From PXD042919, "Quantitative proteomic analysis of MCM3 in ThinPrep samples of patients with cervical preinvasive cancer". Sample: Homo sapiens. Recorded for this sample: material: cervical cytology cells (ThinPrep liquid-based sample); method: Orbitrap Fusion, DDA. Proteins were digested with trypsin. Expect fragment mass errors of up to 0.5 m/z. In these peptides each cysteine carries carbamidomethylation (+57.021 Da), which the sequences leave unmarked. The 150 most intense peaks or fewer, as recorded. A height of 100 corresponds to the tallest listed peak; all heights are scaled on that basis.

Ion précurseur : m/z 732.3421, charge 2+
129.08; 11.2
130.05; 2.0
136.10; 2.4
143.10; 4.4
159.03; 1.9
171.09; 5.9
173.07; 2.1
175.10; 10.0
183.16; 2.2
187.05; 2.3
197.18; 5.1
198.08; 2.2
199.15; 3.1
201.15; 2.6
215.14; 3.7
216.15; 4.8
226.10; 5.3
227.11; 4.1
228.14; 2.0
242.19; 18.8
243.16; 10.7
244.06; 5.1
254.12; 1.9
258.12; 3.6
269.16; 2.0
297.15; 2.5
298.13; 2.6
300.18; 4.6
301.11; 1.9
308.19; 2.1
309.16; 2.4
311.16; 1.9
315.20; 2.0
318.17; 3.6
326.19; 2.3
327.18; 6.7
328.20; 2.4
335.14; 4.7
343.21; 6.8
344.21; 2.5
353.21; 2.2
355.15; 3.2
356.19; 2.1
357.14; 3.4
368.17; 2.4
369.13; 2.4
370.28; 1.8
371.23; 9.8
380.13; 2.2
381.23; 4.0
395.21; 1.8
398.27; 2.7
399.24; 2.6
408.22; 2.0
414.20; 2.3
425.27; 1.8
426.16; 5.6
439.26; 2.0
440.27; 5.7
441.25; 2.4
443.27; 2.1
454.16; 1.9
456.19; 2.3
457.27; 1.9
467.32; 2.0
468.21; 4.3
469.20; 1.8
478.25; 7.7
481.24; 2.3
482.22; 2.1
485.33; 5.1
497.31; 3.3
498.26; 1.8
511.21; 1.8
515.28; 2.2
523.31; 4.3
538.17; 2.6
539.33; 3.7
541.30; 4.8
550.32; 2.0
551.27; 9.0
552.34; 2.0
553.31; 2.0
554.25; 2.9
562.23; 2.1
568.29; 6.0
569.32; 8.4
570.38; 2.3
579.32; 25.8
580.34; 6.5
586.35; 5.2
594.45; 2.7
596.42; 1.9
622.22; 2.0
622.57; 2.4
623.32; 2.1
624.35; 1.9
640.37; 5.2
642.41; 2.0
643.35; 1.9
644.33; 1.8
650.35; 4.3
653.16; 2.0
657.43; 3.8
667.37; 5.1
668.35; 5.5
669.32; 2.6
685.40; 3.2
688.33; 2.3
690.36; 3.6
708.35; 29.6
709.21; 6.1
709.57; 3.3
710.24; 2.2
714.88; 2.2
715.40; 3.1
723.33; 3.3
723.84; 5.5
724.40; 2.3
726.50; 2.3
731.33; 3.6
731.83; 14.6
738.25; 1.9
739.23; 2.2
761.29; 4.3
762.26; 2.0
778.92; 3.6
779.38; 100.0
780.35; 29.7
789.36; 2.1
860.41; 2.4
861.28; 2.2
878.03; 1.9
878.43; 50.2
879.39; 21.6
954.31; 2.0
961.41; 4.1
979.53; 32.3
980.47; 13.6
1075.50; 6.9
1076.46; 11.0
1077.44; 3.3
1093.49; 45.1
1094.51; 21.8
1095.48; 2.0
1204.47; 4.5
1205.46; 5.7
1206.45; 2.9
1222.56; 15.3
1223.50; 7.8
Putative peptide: AGLENTVAETE(+14.02)CR
Posterior probability: 90%
Mods: methylation on E11 | Bonds covered: 11 of 12 | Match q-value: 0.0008 | Protein match: Keratin, type I cytoskeletal 13 (KRT13, P13646) | Location: 343-355 | Taxon: Homo sapiens | Residues whose order the peaks leave open: A1-G2
Labelled peaks:
- y6, 779.38
- y7, 878.43
- y9, 1093.49
- y8, 979.53
- y6 iso1, 780.35
- y5, 708.35
- y4, 579.32
- y9 iso1, 1094.51
- y7 iso1, 879.39
- b3, 242.19
- y10, 1222.56
- y8 iso1, 980.47
- b2, 129.08
- y9-NH3, 1076.46
- y1, 175.10
- b4, 371.23
- b6-NH3, 569.32
- y10 iso1, 1223.50
- y3, 478.25
- y9-H2O, 1075.50
- a4, 343.21
- y4 iso1, 580.34
- y5 iso1, 709.21
- b6-H2O, 568.29
- b6, 586.35
- b5, 485.33
- b7-H2O, 667.37
- y2, 335.14
- b5-NH3, 468.21
- y2-NH3, 318.17
- y5-H2O, 690.36
- y9-NH3 iso1, 1077.44
- b7, 685.40
- y7-H2O, 860.41
- b6-NH3 iso1, 570.38
- b4-H2O, 353.21
- y4-NH3, 562.23
- b5-H2O, 467.32
- b5-NH3 iso1, 469.20